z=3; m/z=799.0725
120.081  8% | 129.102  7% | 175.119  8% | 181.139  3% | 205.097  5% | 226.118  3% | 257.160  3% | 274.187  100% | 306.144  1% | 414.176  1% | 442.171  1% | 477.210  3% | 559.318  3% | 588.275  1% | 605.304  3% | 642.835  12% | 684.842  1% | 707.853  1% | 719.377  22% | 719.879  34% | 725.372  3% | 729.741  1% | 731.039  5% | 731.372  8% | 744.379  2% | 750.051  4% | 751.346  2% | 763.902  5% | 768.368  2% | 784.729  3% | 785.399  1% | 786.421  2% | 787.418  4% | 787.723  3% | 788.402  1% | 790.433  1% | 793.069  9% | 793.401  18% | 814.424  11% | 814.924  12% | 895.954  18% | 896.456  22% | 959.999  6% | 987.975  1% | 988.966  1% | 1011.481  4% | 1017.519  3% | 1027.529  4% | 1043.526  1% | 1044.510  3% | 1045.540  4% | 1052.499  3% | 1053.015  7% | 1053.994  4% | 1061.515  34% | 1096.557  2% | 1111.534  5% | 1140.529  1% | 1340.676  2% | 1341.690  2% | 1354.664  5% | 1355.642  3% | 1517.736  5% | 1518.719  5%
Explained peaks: {"175.119": "y1", "274.187": "y2", "559.318": "y5", "1027.529": "y9", "642.835": "y11^2", "763.902": "y13^2", "814.424": "y14^2", "895.954": "y15^2", "959.999": "y16^2", "1045.540": "y18^2", "731.039": "y19^3", "750.051": "y20^3", "205.097": "b2", "306.144": "b3", "477.210": "b5", "605.304": "b6", "768.368": "b7", "1111.534": "b10", "684.842": "b12^2", "1061.515": "b19^2", "257.160": "y2-NH3", "588.275": "b6-NH3", "751.346": "b7-NH3", "1052.499": "b19-H2O^2", "793.069": "p-H2O^3", "793.401": "p-NH3^3", "120.081": "F immonium", "731.372": "y19^3 iso1", "814.924": "y14^2 iso1", "896.456": "y15^2 iso1"}
Candidate: FGTGNKYTLETRPNQEGIDVR, probability 99%
PTMs: none | Formula: C103H163N31O35 | Monoisotopic mass: 2394.1928 Da | Error: +1.2 ppm | Explained intensity: 69% | Backbone bonds with an ion: 12 of 20 | Protein match: Insulin-degrading enzyme (IDE, P14735) | Position in protein: 218-238 | Taxon: Homo sapiens | Observed mass: 2394.196 Da | Order not shown by the fragments: G4-N5, L9-E10, T11-R12, P13-E16, G17-D19

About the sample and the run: Species sampled: Homo sapiens. Sample details: extract: whole proteome; method: triplex SILAC (light/medium/heavy), basic reversed-phase fractionation, Q Exactive; silac mix: light DMSO, medium lenalidomide 1 uM, heavy lenalidomide 10 uM; fraction: 02. Proteins were digested with trypsin. Fragmentation mode: HCD.